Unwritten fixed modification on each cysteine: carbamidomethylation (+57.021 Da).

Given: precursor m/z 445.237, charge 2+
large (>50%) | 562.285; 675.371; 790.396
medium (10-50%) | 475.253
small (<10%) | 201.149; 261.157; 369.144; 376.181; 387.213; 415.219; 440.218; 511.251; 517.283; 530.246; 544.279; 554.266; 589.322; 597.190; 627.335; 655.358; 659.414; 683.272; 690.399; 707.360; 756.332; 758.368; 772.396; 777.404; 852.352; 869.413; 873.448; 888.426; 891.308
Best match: VDISVDGGK
Confidence: 0.99
Elemental formula: C37H64N10O15
Calculated monoisotopic mass: 888.4553 Da
Share of listed intensity explained: 85%
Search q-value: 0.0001
Precursor neutral mass: 888.459 Da
Stretches of unproven order: G7-K9
Identified fragments: {"y3": 261.16, "y4": 376.18, "b4": 415.22, "y5": 475.25, "y6-H2O": 544.28, "y6": 562.29, "y7": 675.37, "y8": 790.40}

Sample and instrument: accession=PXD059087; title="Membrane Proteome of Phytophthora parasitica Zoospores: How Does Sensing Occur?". Sample species: Phytophthora nicotianae. Recorded for this sample: material: zoospore flagella membrane fraction; time: zoospore stage; medium: V8 liquid medium, then 2% water agar for 7 days, zoospores released in water; extract: membrane-enriched (Mem-PER), SDS-PAGE gel band in-gel tryptic digest. Protease: trypsin. Instrument for these spectra: timsTOF Pro.